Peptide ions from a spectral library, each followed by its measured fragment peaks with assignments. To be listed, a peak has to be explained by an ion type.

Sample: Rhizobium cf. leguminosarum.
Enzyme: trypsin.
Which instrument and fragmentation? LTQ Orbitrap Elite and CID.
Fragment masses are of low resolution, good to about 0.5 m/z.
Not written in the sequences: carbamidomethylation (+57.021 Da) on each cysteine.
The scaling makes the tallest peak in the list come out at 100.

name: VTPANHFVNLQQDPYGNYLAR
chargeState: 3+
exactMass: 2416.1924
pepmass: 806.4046
mz: [477.15, 599.15, 611.24, 675.82, 693.27, 694.26, 723.77, 732.77, 739.92, 776.69, 856.44, 866.37, 867.36, 953.37, 954.39, 1068.46, 1069.44, 1086.37, 1093.52, 1109.38, 1196.52, 1197.52, 1221.61, 1464.73]
int: [29, 12, 9, 11, 19, 9, 7, 26, 100, 12, 12, 13, 8, 79, 47, 32, 18, 9, 13, 54, 21, 12, 8, 8]
assignment: ["y8^2", "y10^2", "b11^2", "b12^2", "y6", "y6+i", "b13-18^2", "b13^2", "y19^3", "y13^2", "y7", "b8", "b8+i", "y8", "y8+i", "y9", "y9+i", "b19^2", "b10", "y19^2", "y10", "y10+i", "b11", "b13"]
Reliability: firm

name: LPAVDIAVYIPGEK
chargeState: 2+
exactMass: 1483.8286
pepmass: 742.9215
mz: [430.16, 431.03, 468.19, 496.17, 497.16, 543.21, 581.28, 609.32, 680.33, 681.36, 686.35, 706.35, 707.31, 733.91, 779.37, 805.40, 806.36, 876.44, 877.46, 914.53, 942.52, 943.33, 989.55, 990.54, 1055.56, 1104.55, 1105.62, 1203.59, 1204.55, 1274.72, 1275.62, 1310.72]
int: [100, 12, 8, 33, 10, 24, 12, 23, 20, 10, 47, 61, 12, 15, 18, 41, 15, 90, 22, 20, 28, 11, 31, 10, 34, 76, 22, 21, 9, 17, 13, 10]
assignment: ["y4", "y4+i", "a5", "b5", "b5+i", "y5", "a6", "b6", "b7", "b7+i", "y13^2", "y6", "y6+i", "precursor-18^2", "b8", "y7", "y7+i", "y8", "y8+i", "a9", "b9", "b9+i", "y9", "y9+i", "b10", "y10", "y10+i", "y11", "y11+i", "y12", "y12+i", "a13"]
Reliability: firm